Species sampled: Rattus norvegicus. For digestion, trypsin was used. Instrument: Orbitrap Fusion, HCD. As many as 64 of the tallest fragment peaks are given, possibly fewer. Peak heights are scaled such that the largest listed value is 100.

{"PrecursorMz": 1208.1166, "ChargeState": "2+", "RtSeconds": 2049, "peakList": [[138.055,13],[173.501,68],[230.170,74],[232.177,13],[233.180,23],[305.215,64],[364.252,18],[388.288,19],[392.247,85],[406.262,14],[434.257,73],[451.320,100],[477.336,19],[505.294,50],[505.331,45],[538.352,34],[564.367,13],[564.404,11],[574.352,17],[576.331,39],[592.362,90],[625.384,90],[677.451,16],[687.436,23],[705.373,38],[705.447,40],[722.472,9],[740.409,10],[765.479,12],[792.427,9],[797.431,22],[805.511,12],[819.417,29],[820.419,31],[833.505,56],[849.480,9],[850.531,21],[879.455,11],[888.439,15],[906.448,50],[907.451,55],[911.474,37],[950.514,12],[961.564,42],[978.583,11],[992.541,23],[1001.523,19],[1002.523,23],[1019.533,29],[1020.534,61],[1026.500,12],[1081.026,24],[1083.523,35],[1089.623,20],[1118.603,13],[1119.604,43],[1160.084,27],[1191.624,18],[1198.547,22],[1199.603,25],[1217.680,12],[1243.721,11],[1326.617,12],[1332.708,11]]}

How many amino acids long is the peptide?
17 residues long.

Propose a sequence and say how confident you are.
{"[TMTpro]-SLSLQQQQDGDNGDSSK[TMTpro]": 0.99}

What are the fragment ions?
y1 451.320 | b3 592.362 | y3 625.384 | b1 392.247 | whole tag 305.215 | b5 833.505 | b2 505.331 | b6 961.564 | b4 705.447 | y6 911.474 | y8 1083.523 | y2 538.352 | precursor-NH3 2+ 1199.603 | b4-H2O 687.436 | y9 1198.547 | y5 797.431 | b7 1089.623 | a2 477.336 | a1 364.252 | b3-H2O 574.352 | a4 677.451 | a3 564.367 | b8 1217.680 | y7 1026.500 | y10 1326.617 | a5 805.511 | b9 1332.708 | y4 740.409

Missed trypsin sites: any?
Missed cleavages: none.

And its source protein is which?
Ubiquitin carboxyl-terminal hydrolase 47 (Usp47, A0A8I6A571), residues 902 to 918.

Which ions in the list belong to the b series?
b1, b2, b3, b4, b5, b6, b7, b8 and b9.

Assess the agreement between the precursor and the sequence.
Theoretical m/z 1208.1158; mass error +0.7 ppm.